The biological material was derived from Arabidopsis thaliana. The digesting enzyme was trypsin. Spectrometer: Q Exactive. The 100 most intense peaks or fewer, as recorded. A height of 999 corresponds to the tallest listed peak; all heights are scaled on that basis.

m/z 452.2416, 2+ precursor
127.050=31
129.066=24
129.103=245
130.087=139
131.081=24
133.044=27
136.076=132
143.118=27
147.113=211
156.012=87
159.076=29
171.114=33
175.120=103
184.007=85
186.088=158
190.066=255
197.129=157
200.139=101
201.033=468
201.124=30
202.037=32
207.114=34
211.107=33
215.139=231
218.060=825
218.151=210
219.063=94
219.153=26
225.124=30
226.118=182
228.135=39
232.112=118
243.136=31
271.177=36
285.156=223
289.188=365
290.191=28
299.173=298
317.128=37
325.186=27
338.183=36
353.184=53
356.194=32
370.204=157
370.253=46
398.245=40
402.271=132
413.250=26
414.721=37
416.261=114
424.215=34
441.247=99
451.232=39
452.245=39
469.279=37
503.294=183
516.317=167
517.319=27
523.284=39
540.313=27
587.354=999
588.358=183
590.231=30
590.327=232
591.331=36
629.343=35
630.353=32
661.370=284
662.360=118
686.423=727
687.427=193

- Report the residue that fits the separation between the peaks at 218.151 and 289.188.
  Subtraction gives 71.037, which matches the residue mass of alanine (A) (71.037).

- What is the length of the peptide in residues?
  Number of residues: 9.

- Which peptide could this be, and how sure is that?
  GC[Carbamidomethyl]VANIAAK, 99%

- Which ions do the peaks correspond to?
  147.113 -> y1 +K, 218.151 -> y2 +A, 289.188 -> y3 +A, 402.271 -> y4 +I, 516.317 -> y5 +N, 587.354 -> y6 +A, 686.423 -> y7 +V, 218.060 -> b2 +GC[Carbamidomethyl], 317.128 -> b3 +V, 129.103 -> y1-H2O, 130.087 -> y1-NH3, 200.139 -> y2-H2O, 201.124 -> y2-NH3, 271.177 -> y3-H2O, 190.066 -> a2, 143.118 -> int(VA-CO), 171.114 -> int(VA), 186.088 -> int(AN), 228.135 -> int(NI), 285.156 -> int(VAN), 299.173 -> int(ANI), 133.044 -> imm C(cam), 219.063 -> b2 13C, 219.153 -> y2 13C, 290.191 -> y3 13C, 517.319 -> y5 13C, 588.358 -> y6 13C, 687.427 -> y7 13C